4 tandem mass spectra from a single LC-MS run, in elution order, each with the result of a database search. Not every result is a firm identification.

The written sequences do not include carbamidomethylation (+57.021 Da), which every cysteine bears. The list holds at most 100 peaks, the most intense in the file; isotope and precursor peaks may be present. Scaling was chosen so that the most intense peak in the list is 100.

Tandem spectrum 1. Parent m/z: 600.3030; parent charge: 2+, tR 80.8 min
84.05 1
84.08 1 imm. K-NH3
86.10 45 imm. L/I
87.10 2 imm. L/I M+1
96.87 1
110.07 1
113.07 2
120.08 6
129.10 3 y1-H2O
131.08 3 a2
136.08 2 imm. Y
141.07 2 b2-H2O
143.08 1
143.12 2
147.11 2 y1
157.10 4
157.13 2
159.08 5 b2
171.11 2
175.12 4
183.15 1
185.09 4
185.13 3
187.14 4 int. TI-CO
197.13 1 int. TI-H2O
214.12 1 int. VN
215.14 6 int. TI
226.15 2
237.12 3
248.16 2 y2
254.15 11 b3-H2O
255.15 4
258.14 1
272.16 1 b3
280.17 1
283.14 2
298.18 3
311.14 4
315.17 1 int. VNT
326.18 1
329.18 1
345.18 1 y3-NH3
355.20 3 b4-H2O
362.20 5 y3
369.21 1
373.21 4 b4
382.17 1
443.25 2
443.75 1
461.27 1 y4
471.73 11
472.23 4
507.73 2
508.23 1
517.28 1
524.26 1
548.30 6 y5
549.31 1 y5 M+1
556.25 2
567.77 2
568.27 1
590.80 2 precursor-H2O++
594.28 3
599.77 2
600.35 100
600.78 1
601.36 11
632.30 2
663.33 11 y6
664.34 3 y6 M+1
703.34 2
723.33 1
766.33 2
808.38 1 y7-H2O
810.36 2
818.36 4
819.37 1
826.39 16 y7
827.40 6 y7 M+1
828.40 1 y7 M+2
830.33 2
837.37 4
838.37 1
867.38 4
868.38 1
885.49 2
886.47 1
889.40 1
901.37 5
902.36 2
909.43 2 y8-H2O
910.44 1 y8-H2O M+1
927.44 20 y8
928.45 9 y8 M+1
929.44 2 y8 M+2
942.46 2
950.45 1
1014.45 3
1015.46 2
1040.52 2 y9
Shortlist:
  GTITYDSVNTK isolated at M+1 | highly likely
Molecular formula: C51H83N13O20
Monoisotopic mass: 1197.5877 Da
Intensity explained: 43%
Bond coverage: 9 of 10

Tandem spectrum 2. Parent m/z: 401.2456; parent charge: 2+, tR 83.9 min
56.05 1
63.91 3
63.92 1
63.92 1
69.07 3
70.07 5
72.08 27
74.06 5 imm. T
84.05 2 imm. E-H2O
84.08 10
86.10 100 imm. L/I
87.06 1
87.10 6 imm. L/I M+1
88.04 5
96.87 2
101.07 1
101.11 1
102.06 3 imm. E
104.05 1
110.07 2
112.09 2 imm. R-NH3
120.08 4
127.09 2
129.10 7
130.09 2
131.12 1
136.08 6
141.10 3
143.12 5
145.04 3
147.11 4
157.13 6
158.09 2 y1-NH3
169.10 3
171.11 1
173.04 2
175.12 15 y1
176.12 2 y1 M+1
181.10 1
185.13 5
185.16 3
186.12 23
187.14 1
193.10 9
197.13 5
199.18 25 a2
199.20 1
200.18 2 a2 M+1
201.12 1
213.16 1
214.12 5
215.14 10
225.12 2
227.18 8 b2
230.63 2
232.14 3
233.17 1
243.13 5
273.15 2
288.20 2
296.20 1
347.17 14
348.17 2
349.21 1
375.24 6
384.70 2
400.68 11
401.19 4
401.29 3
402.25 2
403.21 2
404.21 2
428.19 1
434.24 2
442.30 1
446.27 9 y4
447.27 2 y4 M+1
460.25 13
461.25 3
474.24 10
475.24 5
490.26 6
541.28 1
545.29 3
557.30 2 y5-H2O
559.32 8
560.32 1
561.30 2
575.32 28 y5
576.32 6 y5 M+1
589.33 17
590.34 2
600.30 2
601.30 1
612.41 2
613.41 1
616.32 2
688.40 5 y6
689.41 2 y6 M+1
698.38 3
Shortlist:
  IIEGLTR | about even

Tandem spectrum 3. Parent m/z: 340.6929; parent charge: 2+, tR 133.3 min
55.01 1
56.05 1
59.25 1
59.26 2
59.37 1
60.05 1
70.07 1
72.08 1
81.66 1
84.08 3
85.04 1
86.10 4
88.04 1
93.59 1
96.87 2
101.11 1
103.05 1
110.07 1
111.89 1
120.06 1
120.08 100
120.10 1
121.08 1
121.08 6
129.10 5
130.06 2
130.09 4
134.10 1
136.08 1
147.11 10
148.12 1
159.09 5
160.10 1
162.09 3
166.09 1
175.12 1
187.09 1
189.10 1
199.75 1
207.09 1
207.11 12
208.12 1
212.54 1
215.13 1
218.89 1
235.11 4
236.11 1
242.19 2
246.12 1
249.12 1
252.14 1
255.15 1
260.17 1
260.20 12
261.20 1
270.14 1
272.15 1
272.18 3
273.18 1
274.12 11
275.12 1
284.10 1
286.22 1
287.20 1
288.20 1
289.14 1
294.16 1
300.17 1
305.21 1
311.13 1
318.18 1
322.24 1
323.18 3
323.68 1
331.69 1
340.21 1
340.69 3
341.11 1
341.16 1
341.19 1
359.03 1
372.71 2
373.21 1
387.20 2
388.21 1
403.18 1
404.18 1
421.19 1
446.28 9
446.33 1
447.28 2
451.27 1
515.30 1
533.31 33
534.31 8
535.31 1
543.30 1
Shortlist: no reliable match

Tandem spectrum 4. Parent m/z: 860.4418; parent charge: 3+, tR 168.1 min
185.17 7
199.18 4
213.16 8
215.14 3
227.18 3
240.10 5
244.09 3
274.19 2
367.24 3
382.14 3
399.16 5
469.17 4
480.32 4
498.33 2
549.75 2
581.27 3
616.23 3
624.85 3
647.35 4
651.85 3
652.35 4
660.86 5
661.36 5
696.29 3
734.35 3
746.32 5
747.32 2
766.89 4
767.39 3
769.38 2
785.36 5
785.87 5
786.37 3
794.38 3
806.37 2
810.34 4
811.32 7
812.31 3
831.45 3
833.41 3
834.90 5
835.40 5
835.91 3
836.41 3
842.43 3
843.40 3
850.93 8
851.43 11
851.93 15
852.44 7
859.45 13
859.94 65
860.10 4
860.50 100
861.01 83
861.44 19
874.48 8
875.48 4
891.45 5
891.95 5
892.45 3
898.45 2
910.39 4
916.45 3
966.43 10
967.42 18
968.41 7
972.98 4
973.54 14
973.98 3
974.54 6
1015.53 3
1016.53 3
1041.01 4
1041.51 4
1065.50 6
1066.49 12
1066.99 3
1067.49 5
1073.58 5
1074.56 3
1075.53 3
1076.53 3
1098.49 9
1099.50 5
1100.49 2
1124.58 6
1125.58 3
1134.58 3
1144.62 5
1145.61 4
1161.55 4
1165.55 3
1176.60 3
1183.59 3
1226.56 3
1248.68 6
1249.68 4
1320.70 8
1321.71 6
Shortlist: unknown

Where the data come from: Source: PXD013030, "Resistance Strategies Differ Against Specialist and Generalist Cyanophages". Sample conditions: organism: Synechococcus; treatment: cyanophage infection. Proteins were digested with trypsin. The fragmentation method was HCD, and the measurements were made on Q Exactive.